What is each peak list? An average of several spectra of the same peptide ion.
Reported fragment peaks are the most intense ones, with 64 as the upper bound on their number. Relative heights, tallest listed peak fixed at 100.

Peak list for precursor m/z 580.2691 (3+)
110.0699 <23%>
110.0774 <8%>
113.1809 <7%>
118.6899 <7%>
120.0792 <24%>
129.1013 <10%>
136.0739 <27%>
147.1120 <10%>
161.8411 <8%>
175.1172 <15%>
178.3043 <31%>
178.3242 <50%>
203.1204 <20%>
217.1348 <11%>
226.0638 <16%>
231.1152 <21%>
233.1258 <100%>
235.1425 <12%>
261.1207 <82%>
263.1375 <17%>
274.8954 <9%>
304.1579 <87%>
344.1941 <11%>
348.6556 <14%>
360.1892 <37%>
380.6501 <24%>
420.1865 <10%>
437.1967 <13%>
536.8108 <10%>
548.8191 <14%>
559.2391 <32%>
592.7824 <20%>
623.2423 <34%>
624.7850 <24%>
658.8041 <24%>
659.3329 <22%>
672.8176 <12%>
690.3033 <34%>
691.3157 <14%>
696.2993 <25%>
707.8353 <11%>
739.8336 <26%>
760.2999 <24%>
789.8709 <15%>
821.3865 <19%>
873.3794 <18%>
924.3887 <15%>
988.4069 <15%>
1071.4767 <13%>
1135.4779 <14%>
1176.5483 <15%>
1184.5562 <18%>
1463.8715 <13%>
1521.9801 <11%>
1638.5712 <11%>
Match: PYVMLFDLHGM[Oxidation]DER [0.99]
Share of listed intensity explained: 69%; Bond coverage: 10 of 13; Source protein: NADH-quinone oxidoreductase subunit C/D (nuoC, P33599); Order not fixed by the main ion series: P1-Y2, G10-D12
Explained peaks: 175.12 (y1), 304.16 (y2), 623.24 (y5), 760.30 (y6), 380.65 (y6++), 873.38 (y7), 437.20 (y7++), 988.41 (y8), 1135.48 (y9), 624.79 (y10++), 690.30 (y11++), 739.83 (y12++), 261.12 (b2), 360.19 (b3), 696.30 (y6-CH4SO), 348.66 (y6-CH4SO++), 1071.48 (y9-CH4SO), 559.24 (y9-H2O++), 1184.56 (y10-CH4SO), 592.78 (y10-CH4SO++), 707.84 (y12-CH4SO++), 233.13 (a2), 203.12 (int VM-CO), 231.12 (int VM), 235.14 (int YV-CO), 263.14 (int YV), 344.19 (int VML), 110.07 (imm(H)), 120.08 (imm(F)), 136.07 (imm(Y))

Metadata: Source species: Escherichia coli. These are HCD spectra.